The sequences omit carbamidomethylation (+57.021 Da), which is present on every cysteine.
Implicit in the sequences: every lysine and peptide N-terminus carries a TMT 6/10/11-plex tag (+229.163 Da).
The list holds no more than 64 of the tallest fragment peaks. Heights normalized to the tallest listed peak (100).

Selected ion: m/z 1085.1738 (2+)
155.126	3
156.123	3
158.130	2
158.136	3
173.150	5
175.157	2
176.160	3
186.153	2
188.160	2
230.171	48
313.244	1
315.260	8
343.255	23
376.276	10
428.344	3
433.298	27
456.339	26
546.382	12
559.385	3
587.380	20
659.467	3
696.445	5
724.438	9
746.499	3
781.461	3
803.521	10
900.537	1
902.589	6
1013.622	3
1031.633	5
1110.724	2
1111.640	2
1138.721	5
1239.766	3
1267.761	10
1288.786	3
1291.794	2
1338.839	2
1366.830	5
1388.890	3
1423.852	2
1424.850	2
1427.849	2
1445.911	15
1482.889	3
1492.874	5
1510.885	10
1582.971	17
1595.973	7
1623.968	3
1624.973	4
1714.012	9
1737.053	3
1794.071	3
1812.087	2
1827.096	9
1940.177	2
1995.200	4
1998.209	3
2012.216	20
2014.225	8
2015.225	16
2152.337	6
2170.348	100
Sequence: LLMHGKEVGSIIGK (almost certain, 99%)
Error: +0.3 ppm; Explained intensity: 64%; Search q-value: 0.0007; Precursor neutral mass: 2168.333 Da; Residues whose order the peaks leave open: none
Annotated peaks:
155.126	3 (unassigned)
156.123	3 (unassigned)
158.130	2 (unassigned)
158.136	3 (unassigned)
173.150	5 (unassigned)
175.157	2 (unassigned)
176.160	3 (unassigned)
186.153	2 (unassigned)
188.160	2 (unassigned)
230.171	48 (cleaved tag)
313.244	1 (unassigned)
315.260	8 (a1)
343.255	23 (b1)
376.276	10 (y1)
428.344	3 (a2)
433.298	27 (y2)
456.339	26 (b2)
546.382	12 (y3)
559.385	3 (a3)
587.380	20 (b3)
659.467	3 (y4)
696.445	5 (a4)
724.438	9 (b4)
746.499	3 (y5)
781.461	3 (b5)
803.521	10 (y6)
900.537	1 (unassigned)
902.589	6 (y7)
1013.622	3 (y8-18)
1031.633	5 (y8)
1110.724	2 (a6)
1111.640	2 (unassigned)
1138.721	5 (b6)
1239.766	3 (a7)
1267.761	10 (b7)
1288.786	3 (unassigned)
1291.794	2 (unassigned)
1338.839	2 (a8)
1366.830	5 (b8)
1388.890	3 (y9)
1423.852	2 (b9)
1424.850	2 (b9 13C)
1427.849	2 (unassigned)
1445.911	15 (y10)
1482.889	3 (a10)
1492.874	5 (b10-18)
1510.885	10 (b10)
1582.971	17 (y11)
1595.973	7 (a11)
1623.968	3 (b11)
1624.973	4 (b11 13C)
1714.012	9 (y12)
1737.053	3 (b12)
1794.071	3 (b13)
1812.087	2 (unassigned)
1827.096	9 (y13)
1940.177	2 (unassigned)
1995.200	4 (unassigned)
1998.209	3 (unassigned)
2012.216	20 (unassigned)
2014.225	8 (unassigned)
2015.225	16 (unassigned)
2152.337	6 (unassigned)
2170.348	100 (unassigned)

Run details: Sample organism: Homo sapiens. Conditions of this sample: strain: iPSC line with NKX2-1 GFP and SFTPC tdTomato reporters; material: iPSC-derived alveolar epithelial type 2 cells; genotype: doxycycline-inducible KRAS G12D in AAVS1; extract: whole proteome; tmt mix: doxycycline vs vehicle. Proteins were proteolysed with trypsin. Measurements were performed with Q Exactive HF-X as the instrument. Processing: isotope clusters collapsed and converted to charge 1; other peaks left as measured.